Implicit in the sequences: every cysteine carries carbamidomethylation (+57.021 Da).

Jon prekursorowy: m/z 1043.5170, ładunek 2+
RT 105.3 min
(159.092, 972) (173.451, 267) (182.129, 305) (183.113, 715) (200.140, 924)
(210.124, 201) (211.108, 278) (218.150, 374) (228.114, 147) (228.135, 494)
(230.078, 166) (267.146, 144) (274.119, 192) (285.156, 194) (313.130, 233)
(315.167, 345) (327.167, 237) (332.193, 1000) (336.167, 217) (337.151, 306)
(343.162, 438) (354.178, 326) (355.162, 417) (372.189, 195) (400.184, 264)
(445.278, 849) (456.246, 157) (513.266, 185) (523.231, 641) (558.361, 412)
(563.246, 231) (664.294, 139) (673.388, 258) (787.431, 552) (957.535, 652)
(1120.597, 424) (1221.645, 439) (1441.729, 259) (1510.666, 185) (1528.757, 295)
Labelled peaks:
218.15  y(2) +AK
332.19  y(3) +N
445.28  y(4) +I
558.36  y(5) +I
673.39  y(6) +D
787.43  y(7) +N
957.54  y(9) +GI
1120.60  y(10) +Y
1221.65  y(11) +T
1441.73  y(13) +GY
1528.76  y(14) +S
228.14  b(2) +QV
285.16  b(3) +G
372.19  b(4) +S
315.17  y(3)-NH3
210.12  b(2)-H2O
211.11  b(2)-NH3
267.15  b(3)-H2O
354.18  b(4)-H2O
355.16  b(4)-NH3
1510.67  b(14)-H2O
200.14  a(2)
230.08  internal-ND
274.12  internal-SW
343.16  internal-IND
400.18  internal-GIND
456.25  internal-INDI
159.09  imm W
Potential peptides:
1. QVGSWSGYTYGINDIINAK	0.99
Modified residues: none
Monoisotopic mass: 2085.0167 Da
Share of listed intensity explained: 76%
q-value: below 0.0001
Protein match: TonB-dependent receptor plug domain protein (HMPREF0397_0113, D5RA78)
Protein's organism: Fusobacterium nucleatum

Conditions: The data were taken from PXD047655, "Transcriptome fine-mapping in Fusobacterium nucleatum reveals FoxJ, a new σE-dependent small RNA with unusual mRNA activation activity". Organism(s): Fusobacterium nucleatum subsp. nucleatum ATCC 23726. Sample conditions: strain: ATCC 23726; material: cells; genome: NZ_CP028109.1. The sample was digested using trypsin. MS/MS on Orbitrap Fusion, fragmentation by HCD.